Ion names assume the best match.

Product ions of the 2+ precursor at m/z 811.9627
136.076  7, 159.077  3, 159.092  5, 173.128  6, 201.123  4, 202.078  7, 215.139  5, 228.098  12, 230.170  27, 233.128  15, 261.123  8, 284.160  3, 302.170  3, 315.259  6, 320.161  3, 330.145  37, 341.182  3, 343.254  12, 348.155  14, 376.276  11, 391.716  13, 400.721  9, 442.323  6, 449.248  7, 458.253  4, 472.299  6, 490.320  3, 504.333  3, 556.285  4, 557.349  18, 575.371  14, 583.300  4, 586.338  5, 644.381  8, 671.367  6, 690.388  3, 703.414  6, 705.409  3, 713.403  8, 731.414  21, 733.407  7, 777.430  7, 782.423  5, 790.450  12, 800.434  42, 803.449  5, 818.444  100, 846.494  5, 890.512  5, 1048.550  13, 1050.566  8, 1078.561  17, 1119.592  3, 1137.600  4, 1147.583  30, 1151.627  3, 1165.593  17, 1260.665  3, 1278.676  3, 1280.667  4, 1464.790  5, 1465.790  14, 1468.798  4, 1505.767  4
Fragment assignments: [(230.170, "cleaved tag"), (575.371, "y3"), (1048.550, "b7"), (343.254, "b1"), (376.276, "y1"), (733.407, "b4"), (777.430, "y5"), (472.299, "b2"), (315.259, "a1"), (803.449, "precursor-17^2"), (846.494, "b5"), (586.338, "b3"), (890.512, "y6"), (1280.667, "y9"), (705.409, "a4"), (1151.627, "y8"), (1119.592, "b8"), (504.333, "y2")]
Candidate: [TMT6plex]-LENFLSDAQK[TMT6plex], probability 0.99
Chemical formula: C67[13C]8H121N15[15N]2O22; Calculated mass: 1621.9081 Da; Precursor error: +1.7 ppm; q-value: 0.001; Source protein: Threonine--tRNA ligase (thrS, A0A1Z3W040); Position in protein: 275-284; Measured neutral mass: 1621.911 Da

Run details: The specimen is from Chryseobacterium sp. P567. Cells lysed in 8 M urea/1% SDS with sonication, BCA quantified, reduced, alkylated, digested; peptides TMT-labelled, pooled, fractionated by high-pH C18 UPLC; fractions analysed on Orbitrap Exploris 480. Sample conditions: strain: WX1; material: cells; time: 24 h; medium: doxycycline degradation medium. Proteins were cut into peptides with trypsin. Instrument: Orbitrap Exploris 480, HCD.